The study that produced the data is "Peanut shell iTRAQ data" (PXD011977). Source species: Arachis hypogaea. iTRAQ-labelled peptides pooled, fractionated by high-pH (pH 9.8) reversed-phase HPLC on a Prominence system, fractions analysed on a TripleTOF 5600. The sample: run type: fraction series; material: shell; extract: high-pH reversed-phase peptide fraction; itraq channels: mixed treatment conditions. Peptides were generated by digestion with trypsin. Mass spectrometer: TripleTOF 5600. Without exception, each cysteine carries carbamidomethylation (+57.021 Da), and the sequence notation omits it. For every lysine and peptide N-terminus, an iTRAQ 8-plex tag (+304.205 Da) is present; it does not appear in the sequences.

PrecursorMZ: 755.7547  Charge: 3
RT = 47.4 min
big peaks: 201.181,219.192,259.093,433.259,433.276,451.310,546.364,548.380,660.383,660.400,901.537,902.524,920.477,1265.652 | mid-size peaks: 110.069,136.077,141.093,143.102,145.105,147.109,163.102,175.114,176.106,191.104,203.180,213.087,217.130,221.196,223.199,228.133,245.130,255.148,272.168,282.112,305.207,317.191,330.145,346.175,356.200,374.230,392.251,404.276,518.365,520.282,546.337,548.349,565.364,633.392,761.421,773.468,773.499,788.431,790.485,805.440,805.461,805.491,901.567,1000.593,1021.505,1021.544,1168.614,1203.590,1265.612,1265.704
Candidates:
  QLNIQVPFTDATLFTPR (0.99)
Modifications: only the fixed ones
Monoisotopic mass: 2264.2472 Da
Explained intensity: 31%
Stretches of unproven order: A11-T12, F14-T15, P16-R17
Assigned peaks: 255.148 (y2-NH3), 272.168 (y2), 317.191 (y5++), 346.175 (internal-PFT), 433.276 (b1), 518.365 (a2), 520.282 (y4), 546.364 (b2), 660.400 (b3), 773.468 (b4), 788.431 (y7-NH3), 805.461 (y7), 901.537 (b5), 920.477 (y8), 1000.593 (b6), 1021.544 (y9), 1168.614 (y10), 1265.652 (y11)